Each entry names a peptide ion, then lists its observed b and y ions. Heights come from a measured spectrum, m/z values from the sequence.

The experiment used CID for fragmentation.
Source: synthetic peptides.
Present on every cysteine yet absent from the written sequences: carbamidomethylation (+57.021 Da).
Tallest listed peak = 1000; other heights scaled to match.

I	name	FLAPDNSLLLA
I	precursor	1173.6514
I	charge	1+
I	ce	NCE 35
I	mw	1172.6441
No.;mz;intensity;Annotation
1;332.197;4;b3+
2;429.250;2;b4+
3;516.339;8;y5+
4;544.277;33;b5+
5;630.382;14;y6+
6;658.320;46;b6+
7;745.352;42;b7+
8;745.409;42;y7+
9;842.462;598;y8+
10;858.436;201;b8+
11;913.499;271;y9+
12;971.520;637;b9+
13;1026.583;3;y10+
14;1084.604;1000;b10+
//

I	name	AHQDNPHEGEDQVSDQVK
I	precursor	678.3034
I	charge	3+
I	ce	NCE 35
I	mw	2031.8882
No.;mz;intensity;Annotation
1;209.103;414;b2+
2;226.598;23;b4++
3;245.137;13;y4++
4;246.181;35;y2+
5;283.620;8;b5++
6;332.146;18;b6++
7;337.162;123;b3+
8;338.187;31;y6++
9;374.240;149;y3+
10;400.675;128;b7++
11;402.217;22;y7++
12;452.189;158;b4+
13;459.730;10;y8++
14;465.197;236;b8++
15;489.267;61;y4+
16;493.707;51;b9++
17;524.251;26;y9++
18;552.762;15;y10++
19;558.229;159;b10++
20;566.232;215;b5+
21;576.299;354;y5+
22;615.742;332;b11++
23;617.283;95;y11++
24;663.284;97;b6+
25;685.813;261;y12++
26;729.306;252;b13++
27;734.339;375;y13++
28;772.822;31;b14++
29;791.361;274;y14++
30;800.343;108;b7+
31;803.426;278;y7+
32;830.335;313;b15++
33;848.874;570;y15++
34;894.364;298;b16++
35;912.903;1000;y16++
36;918.453;197;y8+
37;929.386;55;b8+
38;943.899;221;b17++
39;981.433;14;y17++
40;986.407;25;b9+
41;1047.495;59;y9+
42;1104.517;385;y10+
43;1115.450;17;b10+
44;1230.477;16;b11+
45;1233.559;201;y11+
46;1370.618;6;y12+
47;1467.671;20;y13+
48;1581.714;4;y14+
//

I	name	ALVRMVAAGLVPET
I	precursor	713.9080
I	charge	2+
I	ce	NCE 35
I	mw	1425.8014
No.;mz;intensity;Annotation
1;249.108;4;y2+
2;284.197;1;b3+
3;346.161;469;y3+
4;371.226;1;b7++
5;435.255;1;b9++
6;440.298;3;b4+
7;445.229;97;y4+
8;491.797;20;b10++
9;541.331;41;b11++
10;558.313;4;y5+
11;571.338;3;b5+
12;572.313;2;y11++
13;589.858;9;b12++
14;615.335;25;y6+
15;621.847;3;y12++
16;654.379;38;b13++
17;670.407;32;b6+
18;678.389;3;y13++
19;686.372;41;y7+
20;741.444;39;b7+
21;757.409;19;y8+
22;812.481;56;b8+
23;856.477;2;y9+
24;869.503;13;b9+
25;982.587;143;b10+
26;987.518;3;y10+
27;1081.655;1000;b11+
28;1143.619;2;y11+
29;1178.708;1;b12+
30;1242.688;1;y12+
31;1307.750;1;b13+
//